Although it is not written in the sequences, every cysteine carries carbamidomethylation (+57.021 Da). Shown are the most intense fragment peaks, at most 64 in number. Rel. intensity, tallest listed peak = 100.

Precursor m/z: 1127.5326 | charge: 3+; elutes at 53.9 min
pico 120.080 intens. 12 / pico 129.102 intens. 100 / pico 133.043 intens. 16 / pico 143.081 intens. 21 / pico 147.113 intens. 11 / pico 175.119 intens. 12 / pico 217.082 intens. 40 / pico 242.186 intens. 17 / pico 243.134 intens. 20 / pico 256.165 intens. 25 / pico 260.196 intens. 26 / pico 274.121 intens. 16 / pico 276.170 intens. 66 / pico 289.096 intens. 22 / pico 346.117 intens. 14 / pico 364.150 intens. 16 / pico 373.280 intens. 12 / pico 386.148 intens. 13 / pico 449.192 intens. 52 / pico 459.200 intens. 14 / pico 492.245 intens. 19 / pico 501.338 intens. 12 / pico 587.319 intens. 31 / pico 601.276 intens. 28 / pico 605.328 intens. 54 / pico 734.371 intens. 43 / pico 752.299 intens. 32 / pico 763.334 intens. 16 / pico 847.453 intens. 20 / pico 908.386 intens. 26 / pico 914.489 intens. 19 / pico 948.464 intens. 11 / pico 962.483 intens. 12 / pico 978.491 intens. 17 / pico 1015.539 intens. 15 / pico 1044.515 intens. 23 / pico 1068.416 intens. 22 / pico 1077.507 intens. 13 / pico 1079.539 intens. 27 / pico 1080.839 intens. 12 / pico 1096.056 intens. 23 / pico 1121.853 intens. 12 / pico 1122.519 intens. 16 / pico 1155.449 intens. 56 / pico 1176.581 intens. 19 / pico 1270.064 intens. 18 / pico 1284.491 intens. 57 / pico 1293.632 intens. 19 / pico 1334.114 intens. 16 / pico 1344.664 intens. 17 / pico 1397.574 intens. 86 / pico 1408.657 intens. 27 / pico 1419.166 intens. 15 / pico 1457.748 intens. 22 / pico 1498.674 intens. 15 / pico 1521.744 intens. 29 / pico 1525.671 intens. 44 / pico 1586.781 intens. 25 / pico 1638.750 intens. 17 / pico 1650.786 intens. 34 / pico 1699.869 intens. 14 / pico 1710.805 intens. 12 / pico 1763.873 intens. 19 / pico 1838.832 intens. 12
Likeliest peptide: [Carbamyl]-VLCQGLKDSPCQLEALKLESCGVTSDNCR (99%)
Calculated mass: 3379.5629 Da
Error: +3.9 ppm
Taxon: Homo sapiens
Stretches of unproven order: C3-Q4, D8-S9, P10-L13, E14-A15, G22-V23, T24-D26, N27-C28
Labelled peaks:
y1 175.119
y3 449.192
y6 752.299
y8 908.386
y9 1068.416
y10 1155.449
y11 1284.491
y12 1397.574
y13 1525.671
y13(2+) 763.334
y14 1638.750
y16 1838.832
y22(2+) 1270.064
y23(2+) 1334.114
y25(2+) 1419.166
b1 143.081
b2 256.165
b5 601.276
b9 1044.515
precursor-NH3(3+) 1121.853
CQG internal 346.117
PCQ internal 386.148
LCQG internal 459.200
C(cam) immonium 133.043

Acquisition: The sample originates from Homo sapiens. Conditions of this sample: clinical group: histologically normal; time: fetal; material: heart; extract: basic reversed-phase peptide fractionation; method: basic reversed-phase fractionation, LTQ Orbitrap Elite; fraction: 10. Protein digestion was performed with trypsin. Ions fragmented via HCD.